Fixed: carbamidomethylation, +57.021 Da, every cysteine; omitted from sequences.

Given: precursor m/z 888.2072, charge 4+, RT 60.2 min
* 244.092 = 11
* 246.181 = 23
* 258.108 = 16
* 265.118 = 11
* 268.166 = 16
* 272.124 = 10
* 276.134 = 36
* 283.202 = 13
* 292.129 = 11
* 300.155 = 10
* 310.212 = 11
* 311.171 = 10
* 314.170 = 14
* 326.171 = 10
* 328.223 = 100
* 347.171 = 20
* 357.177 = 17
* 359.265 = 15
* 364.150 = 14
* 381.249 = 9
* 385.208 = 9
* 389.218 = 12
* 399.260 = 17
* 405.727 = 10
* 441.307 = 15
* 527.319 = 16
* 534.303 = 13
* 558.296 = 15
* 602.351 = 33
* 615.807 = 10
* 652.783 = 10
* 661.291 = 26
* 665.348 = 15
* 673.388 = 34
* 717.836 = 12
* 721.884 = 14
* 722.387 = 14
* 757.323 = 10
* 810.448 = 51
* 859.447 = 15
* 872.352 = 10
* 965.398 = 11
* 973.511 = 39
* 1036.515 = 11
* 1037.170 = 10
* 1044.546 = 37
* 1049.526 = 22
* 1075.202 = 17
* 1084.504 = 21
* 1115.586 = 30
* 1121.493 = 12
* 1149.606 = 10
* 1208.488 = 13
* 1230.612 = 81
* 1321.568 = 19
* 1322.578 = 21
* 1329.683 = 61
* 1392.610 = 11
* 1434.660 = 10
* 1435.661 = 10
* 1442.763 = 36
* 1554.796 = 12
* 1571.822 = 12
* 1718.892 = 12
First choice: TLIIAEAGVNHNGDENLAFQLVDAAYHAGADIVK
Est. probability: 0.90
Modifications: none
Elemental formula: C157H245N43O51
Precursor mass error: +2.7 ppm
Explained intensity: 67%
Backbone bonds with an ion: 14 of 33
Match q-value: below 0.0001
Precursor neutral mass: 3548.800 Da
Peaks accounted for: 246.181 (y2), 359.265 (y3), 602.351 (y6), 673.388 (y7), 810.448 (y8), 405.727 (y8^2), 973.511 (y9), 1044.546 (y10), 1115.586 (y11), 558.296 (y11^2), 1230.612 (y12), 615.807 (y12^2), 1329.683 (y13), 665.348 (y13^2), 1442.763 (y14), 721.884 (y14^2), 859.447 (y16^2), 1037.170 (y30^3), 328.223 (b3), 441.307 (b4), 527.319 (y5-H2O), 310.212 (b3-H2O), 244.092 (internal EN), 258.108 (internal EAG), 272.124 (internal AEA), 276.134 (internal FQ), 300.155 (internal ADI), 314.170 (internal IAE), 347.171 (internal AFQ), 357.177 (internal ENL), 385.208 (internal IAEA), 389.218 (internal FQL), 722.387 (y14^2 isotope)

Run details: The analysed material came from Aliivibrio salmonicida LFI1238. Conditions of this sample: strain: LFI1238; medium: minimal medium with 1% beta-chitin as sole carbon source; time: mid-exponential phase. Proteins were subjected to digestion with trypsin. Instrument = Q Exactive; fragmentation = HCD.